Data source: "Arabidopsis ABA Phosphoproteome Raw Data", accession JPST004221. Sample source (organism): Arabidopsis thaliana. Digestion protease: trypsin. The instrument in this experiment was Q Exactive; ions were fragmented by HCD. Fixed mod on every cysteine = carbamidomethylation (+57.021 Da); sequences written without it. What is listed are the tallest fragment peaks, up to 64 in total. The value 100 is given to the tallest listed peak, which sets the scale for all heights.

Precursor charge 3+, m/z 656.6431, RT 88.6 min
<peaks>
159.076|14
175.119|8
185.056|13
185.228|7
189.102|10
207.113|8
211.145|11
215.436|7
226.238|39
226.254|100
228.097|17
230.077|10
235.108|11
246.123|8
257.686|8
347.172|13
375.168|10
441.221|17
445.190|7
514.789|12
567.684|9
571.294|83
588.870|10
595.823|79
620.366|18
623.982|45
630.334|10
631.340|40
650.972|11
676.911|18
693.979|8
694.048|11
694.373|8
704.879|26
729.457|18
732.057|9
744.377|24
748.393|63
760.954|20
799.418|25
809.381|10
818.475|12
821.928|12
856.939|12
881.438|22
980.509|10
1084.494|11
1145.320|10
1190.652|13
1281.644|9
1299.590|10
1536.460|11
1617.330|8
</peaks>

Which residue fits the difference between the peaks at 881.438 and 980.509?
A difference of 99.071 is observed; it matches valine (V), residue mass 99.068.

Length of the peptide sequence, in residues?
17 residues.

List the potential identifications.
TGS[Phospho]FSFAPIVHNNINNR
Match confidence: 0.90
Runners-up: T[Phospho]GSFSFAPIVHNNINNR [0.05]
The fragments leave the site open.

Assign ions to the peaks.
{"175.119": "y1 +R", "630.334": "y5", "744.377": "y6 +N", "881.438": "y7 +H", "441.221": "y7++", "980.509": "y8 +V", "1190.652": "y10 +PI", "595.823": "y10++", "631.340": "y11++ +A", "704.879": "y12++ +F", "748.393": "y13++ +S", "821.928": "y14++ +F", "159.076": "b2 +TG", "228.097": "b3-H3PO4", "375.168": "b4-H3PO4", "623.982": "p-H3PO4+++", "650.972": "p-NH3+++", "207.113": "internal-FS-CO", "211.145": "internal-PI", "235.108": "internal-FS"}

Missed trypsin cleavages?
No missed sites.